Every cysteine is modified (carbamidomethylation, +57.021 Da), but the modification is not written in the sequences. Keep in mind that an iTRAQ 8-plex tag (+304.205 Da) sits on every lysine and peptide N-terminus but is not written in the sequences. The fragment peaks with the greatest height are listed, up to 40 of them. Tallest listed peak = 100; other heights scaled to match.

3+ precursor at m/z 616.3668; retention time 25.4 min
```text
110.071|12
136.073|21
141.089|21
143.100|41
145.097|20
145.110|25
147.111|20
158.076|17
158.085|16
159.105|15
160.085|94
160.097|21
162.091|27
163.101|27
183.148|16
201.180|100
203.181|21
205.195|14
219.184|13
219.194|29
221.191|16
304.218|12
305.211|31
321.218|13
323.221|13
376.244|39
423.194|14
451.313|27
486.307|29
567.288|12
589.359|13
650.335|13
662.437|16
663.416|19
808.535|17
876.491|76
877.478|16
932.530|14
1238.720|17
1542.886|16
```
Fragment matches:
* 567.288 = y5
* 876.491 = y8
* 376.244 = b1
* 808.535 = b2
* 486.307 = b3²⁺
* 136.073 = imm. Y
* 305.211 = cleaved tag
Potential peptides:
* AKYPIVGYTAR (prob. 90%)
Formula: C72[13C]14H139N21[15N]2O21; Matched intensity: 23%; Bonds covered: 4 of 10; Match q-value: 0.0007; Taxon: Mus musculus; Order not shown by the fragments: P4-V6, G7-R11

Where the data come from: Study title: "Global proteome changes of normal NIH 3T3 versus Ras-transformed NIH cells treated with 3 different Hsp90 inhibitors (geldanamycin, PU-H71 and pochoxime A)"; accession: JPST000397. Sampled organism(s): Mus musculus. Sample conditions: material: cultured fibroblast cells; time: 24 h treatment; medium: DMEM with 10% fetal bovine serum; mixed in run: normal NIH-3T3 and Ras-transformed NIH-3T3 cells treated with vehicle (DMSO), geldanamycin, PU-H71 or pochoxime A. Protease: trypsin. Acquisition instrument: TripleTOF 5600.